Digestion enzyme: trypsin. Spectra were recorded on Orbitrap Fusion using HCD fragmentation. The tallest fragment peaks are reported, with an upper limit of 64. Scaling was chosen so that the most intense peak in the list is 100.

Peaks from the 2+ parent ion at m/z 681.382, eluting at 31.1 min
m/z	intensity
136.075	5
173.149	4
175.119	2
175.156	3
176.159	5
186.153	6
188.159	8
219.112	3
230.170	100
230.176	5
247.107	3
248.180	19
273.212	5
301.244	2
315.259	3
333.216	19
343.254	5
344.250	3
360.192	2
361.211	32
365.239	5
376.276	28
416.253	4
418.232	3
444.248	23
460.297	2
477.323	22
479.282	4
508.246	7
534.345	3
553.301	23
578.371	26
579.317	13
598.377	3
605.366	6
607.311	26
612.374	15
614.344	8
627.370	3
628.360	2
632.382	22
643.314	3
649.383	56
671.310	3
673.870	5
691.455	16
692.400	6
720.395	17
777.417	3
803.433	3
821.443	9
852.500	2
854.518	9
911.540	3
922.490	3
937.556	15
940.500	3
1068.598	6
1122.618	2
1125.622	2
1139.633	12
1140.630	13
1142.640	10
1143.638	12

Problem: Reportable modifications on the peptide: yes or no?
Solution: Yes. Reportable: a TMT 6/10/11-plex tag on the N-terminus, oxidation on M2 and a TMT 6/10/11-plex tag on K7.

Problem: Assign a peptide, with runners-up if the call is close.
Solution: (+229.16)-MM(+15.99)YLTTK(+229.16) (0.98)

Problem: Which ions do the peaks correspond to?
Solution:
376.276  y1 +K(+229.16)
477.323  y2 +T
578.371  y3 +T
691.455  y4 +L
854.518  y5 +Y
361.211  b1 +(+229.16)-M
508.246  b2 +M(+15.99)
671.310  b3 +Y
460.297  y2-NH3
937.556  y6-CH4SO
444.248  b2-CH4SO
607.311  b3-CH4SO
720.395  b4-CH4SO
821.443  b5-CH4SO
922.490  b6-CH4SO
333.216  a1
643.314  a3
649.383  prec-CH4SO++
136.075  Y immonium
230.170  tag ion

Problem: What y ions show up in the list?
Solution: y1, y2, y3, y4 and y5.